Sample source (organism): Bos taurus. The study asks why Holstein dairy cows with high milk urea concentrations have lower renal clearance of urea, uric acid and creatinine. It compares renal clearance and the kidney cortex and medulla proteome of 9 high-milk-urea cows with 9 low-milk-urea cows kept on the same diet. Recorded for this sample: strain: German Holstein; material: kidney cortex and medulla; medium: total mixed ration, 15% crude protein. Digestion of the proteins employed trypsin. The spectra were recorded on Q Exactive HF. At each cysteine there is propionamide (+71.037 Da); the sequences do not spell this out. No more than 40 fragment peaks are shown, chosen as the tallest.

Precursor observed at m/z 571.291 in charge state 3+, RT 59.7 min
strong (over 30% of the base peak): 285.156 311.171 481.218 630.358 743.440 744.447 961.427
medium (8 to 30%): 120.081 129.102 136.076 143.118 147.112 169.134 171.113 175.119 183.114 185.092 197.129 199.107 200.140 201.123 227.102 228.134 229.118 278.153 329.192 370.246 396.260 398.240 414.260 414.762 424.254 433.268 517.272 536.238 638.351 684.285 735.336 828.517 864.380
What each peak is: y(1) +K 147.112, y(2) +M 278.153, y(4) +EE 536.238, y(6) +AQ 735.336, y(7) +E 864.380, y(8) +P 961.427, y(8)++ 481.218, b(2) +EV 229.118, b(6) 638.351, y(1)-H2O 129.102, a(2) 201.123, internal-PVN 311.171, internal-PVNI 424.254, internal-PEAQEE 684.285
Peptide: EVVPVNIPEAQEEMK
Certainty: high, 99%
Mods: none; Calculated monoisotopic mass: 1710.8498 Da; Backbone bonds with an ion: 8 of 14; Protein match: Bifunctional glutamate/proline--tRNA ligase (EPRS1, A0AAA9TMZ2); Precursor neutral mass: 1710.851 Da; Order not shown by the fragments: E1-V2, V3-N6, A10-Q11
Further peaks fit a co-eluting peptide: GINILISTPGR, charge 2, m/z 570.84; its peaks: b(2) 171.113, y(1) 175.119, b(3) 285.156, y(3) 329.192, b(4) 398.240, y(5) 517.272, y(6) 630.358, y(7) 743.440